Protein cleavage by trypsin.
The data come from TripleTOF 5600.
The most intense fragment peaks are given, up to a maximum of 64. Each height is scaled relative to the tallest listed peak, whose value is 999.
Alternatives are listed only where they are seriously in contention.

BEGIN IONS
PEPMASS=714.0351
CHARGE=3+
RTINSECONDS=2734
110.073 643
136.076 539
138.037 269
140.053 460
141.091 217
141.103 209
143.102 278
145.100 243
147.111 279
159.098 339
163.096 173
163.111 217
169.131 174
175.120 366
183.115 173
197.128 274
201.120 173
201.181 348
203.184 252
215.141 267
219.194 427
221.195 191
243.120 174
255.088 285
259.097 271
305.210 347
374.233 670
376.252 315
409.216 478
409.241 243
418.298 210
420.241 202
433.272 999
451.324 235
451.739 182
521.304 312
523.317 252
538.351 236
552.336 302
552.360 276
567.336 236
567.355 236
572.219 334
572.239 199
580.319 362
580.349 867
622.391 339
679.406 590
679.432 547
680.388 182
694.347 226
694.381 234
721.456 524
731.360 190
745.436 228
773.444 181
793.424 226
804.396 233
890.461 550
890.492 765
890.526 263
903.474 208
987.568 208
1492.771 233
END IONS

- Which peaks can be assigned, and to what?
    175.120 y1 +R
  409.216 y3 +YA
  694.347 y6 +LGD
  793.424 y7 +V
  890.461 y8 +P
  731.360 y13^2
  433.272 b1 +[iTRAQ8plex]-Q
  580.349 b2 +F
  679.406 b3 +V
  552.336 a2
  572.219 internal-PPMMD
  136.076 Y immonium

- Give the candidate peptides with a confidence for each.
  [iTRAQ8plex]-QFVPPMMDPVLGDYAR (prob. 99%)

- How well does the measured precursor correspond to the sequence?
  The error is +1.6 ppm, given a calculated m/z of 714.0339.

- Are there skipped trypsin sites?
  Missed sites: 0.

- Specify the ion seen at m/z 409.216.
  What appears at m/z 409.216 is y3, namely the last 3 residues (YAR), charge 1+.

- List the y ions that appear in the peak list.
  y1, y3, y6, y7, y8 and y13.